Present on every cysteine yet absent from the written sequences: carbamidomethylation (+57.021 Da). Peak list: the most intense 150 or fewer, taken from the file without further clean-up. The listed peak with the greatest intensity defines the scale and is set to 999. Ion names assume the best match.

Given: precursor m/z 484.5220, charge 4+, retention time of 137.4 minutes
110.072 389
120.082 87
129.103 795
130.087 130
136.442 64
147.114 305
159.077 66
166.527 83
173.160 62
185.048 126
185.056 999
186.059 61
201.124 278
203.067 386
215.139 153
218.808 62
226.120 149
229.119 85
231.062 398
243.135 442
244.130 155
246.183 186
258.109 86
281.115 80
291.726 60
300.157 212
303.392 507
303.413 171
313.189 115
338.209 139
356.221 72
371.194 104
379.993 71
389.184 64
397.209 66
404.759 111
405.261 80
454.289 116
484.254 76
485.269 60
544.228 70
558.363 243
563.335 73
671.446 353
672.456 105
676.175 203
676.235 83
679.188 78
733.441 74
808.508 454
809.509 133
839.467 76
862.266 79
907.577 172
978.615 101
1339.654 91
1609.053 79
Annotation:
* 147.114 = y1 +K
* 246.183 = y2 +V
* 558.363 = y5 +AQI
* 671.446 = y6 +L
* 808.508 = y7 +H
* 404.759 = y7^2
* 907.577 = y8 +V
* 454.289 = y8^2
* 978.615 = y9 +A
* 231.062 = b2 +DD
* 129.103 = y1-H2O
* 130.087 = y1-NH3
* 203.067 = a2
* 258.109 = int(AAD)
* 300.157 = int(ADL)
* 313.189 = int(LAQ)
* 371.194 = int(AADL)
* 110.072 = imm. H
* 405.261 = y7^2 isotope
* 809.509 = y7 isotope
First choice: DDLDKAADLAVHLAQIVK 90%
Modified residues: none
Elemental formula: C85H143N23O28
Explained intensity: 48%
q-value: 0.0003
Protein: Succinate--CoA ligase [ADP-forming] subunit beta, mitochondrial (ScsbetaA, Q95U38)
Position in protein: 417-434
Protein's organism: Drosophila melanogaster
Precursor neutral mass: 1934.059 Da

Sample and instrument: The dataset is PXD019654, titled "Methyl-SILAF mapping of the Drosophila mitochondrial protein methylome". Material from Drosophila melanogaster was analysed. Digest: trypsin. Fragmentation mode: HCD.